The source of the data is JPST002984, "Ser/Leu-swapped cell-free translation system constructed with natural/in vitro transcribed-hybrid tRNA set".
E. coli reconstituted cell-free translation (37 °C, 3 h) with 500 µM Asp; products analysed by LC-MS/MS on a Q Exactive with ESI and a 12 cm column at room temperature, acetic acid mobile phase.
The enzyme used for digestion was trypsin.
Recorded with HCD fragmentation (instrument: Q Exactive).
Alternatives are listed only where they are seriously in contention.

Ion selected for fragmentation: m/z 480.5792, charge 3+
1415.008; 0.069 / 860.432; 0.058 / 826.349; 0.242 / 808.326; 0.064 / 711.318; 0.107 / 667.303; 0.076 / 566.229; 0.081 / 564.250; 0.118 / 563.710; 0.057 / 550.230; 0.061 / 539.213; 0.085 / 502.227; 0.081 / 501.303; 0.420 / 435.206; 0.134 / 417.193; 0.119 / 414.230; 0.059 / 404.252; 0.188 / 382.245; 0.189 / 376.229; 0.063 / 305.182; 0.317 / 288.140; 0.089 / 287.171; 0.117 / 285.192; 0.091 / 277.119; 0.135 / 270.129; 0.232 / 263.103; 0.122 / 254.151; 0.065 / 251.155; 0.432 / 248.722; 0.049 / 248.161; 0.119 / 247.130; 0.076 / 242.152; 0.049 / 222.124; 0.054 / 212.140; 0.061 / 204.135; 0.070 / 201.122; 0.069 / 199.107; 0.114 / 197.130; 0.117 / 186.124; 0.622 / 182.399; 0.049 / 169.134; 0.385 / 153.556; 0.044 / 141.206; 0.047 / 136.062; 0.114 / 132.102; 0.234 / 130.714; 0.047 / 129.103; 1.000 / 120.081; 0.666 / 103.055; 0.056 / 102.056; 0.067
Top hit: (ac)-MKFDFDTLPVGK [very low, 35%]
Observed mass: 1438.716 Da
Fragment annotation:
ion	m/z
imm. F	120.08
y1-H2O	129.10
y2-H2O	186.12
y2	204.14
y3-H2O	285.19
y4-H2O	382.25
b4	564.25
b5	711.32
b6-H2O	808.33
b6	826.35